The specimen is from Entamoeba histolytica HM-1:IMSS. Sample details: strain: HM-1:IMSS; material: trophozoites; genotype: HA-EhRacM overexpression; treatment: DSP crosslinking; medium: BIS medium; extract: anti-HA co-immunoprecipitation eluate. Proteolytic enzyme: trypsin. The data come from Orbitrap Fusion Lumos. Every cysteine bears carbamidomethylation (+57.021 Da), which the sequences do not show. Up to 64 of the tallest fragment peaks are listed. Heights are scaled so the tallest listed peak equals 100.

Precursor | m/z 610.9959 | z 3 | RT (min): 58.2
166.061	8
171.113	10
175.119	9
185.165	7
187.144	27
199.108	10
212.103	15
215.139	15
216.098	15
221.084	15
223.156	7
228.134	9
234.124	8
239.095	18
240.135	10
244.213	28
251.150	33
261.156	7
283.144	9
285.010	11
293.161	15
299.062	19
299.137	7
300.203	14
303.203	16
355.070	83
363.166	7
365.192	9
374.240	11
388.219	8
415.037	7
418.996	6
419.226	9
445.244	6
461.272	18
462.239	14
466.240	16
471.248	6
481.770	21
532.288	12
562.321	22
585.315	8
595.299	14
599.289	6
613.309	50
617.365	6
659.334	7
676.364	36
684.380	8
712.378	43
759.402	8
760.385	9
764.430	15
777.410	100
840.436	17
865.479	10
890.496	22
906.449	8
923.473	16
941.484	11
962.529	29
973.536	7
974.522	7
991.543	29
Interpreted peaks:
* 303.20 = y(3) +GVK
* 374.24 = y(4) +A
* 461.27 = y(5) +S
* 562.32 = y(6) +T
* 676.36 = y(7) +N
* 777.41 = y(8) +T
* 890.50 = y(9) +L
* 991.54 = y(10) +T
* 251.15 = b(2) +LH
* 365.19 = b(3) +N
* 466.24 = b(4) +T
* 613.31 = b(5) +F
* 712.38 = b(6) +V
* 840.44 = b(7) +Q
* 941.48 = b(8) +T
* 471.25 = b(8)^2+
* 659.33 = y(7)-17
* 759.40 = y(8)-18
* 760.39 = y(8)-17
* 973.54 = y(10)-18
* 974.52 = y(10)-17
* 595.30 = b(5)-18
* 923.47 = b(8)-18
* 462.24 = b(8)-18^2+
* 223.16 = a(2)
* 585.32 = a(5)
* 684.38 = a(6)
* 187.14 = int(TL-28)
* 215.14 = int(TL)
* 216.10 = int(NT)
* 228.13 = int(VQ)
* 363.17 = int(NTF)
Candidate: LHNTFVQTLTNTSAGVK
Match confidence: 0.99
Elemental formula: C80H131N23O26; Theoretical neutral mass: 1829.9636 Da; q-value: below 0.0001; Source protein: Uncharacterized protein (EHI_095180, C4M4T0); Protein's organism: Entamoeba histolytica; Neutral mass: 1829.966 Da; Order not fixed by the main ion series: L1-H2, G15-K17